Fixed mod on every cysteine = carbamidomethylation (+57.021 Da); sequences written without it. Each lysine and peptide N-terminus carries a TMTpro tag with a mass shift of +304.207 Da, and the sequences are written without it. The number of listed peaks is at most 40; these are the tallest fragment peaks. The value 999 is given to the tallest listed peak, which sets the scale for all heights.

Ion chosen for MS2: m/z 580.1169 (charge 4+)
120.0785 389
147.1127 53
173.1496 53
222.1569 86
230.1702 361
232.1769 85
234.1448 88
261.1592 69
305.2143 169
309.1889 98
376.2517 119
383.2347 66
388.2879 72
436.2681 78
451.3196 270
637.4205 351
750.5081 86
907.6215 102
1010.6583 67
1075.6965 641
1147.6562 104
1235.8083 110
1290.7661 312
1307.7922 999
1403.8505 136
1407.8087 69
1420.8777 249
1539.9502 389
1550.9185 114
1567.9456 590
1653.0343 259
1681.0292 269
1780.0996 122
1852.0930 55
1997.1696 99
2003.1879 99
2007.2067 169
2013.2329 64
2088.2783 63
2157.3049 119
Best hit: AVKREDLFIVSK [0.99]
PTMs: only the fixed ones | Elemental formula: C88[13C]21H184N20[15N]6O27 | Monoisotopic mass: 2316.4351 Da | Explained intensity: 66% | Backbone bonds with an ion: 8 of 11 | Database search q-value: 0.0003 | Protein: Aldo-keto reductase family 1 member B10 (AKR1B10, O60218) | Protein positions: 67-78 | Species: Homo sapiens | Precursor neutral mass: 2316.438 Da
Assignments:
120.0785 389 immonium F
147.1127 53 ?
173.1496 53 ?
222.1569 86 ?
230.1702 361 ?
232.1769 85 ?
234.1448 88 ?
261.1592 69 internal LF
305.2143 169 tag ion
309.1889 98 ?
376.2517 119 b1
383.2347 66 ?
388.2879 72 ?
436.2681 78 ?
451.3196 270 y1
637.4205 351 y3
750.5081 86 y4
907.6215 102 b3
1010.6583 67 y6
1075.6965 641 ?
1147.6562 104 ?
1235.8083 110 ?
1290.7661 312 b6-NH3
1307.7922 999 b6
1403.8505 136 b7-NH3
1407.8087 69 ?
1420.8777 249 b7
1539.9502 389 a8
1550.9185 114 b8-NH3
1567.9456 590 b8
1653.0343 259 a9
1681.0292 269 b9
1780.0996 122 b10
1852.0930 55 ?
1997.1696 99 ?
2003.1879 99 ?
2007.2067 169 ?
2013.2329 64 ?
2088.2783 63 ?
2157.3049 119 ?

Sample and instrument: Organism of origin: Homo sapiens. Conditions of this sample: strain: HepaRG. Protease for the digest: trypsin.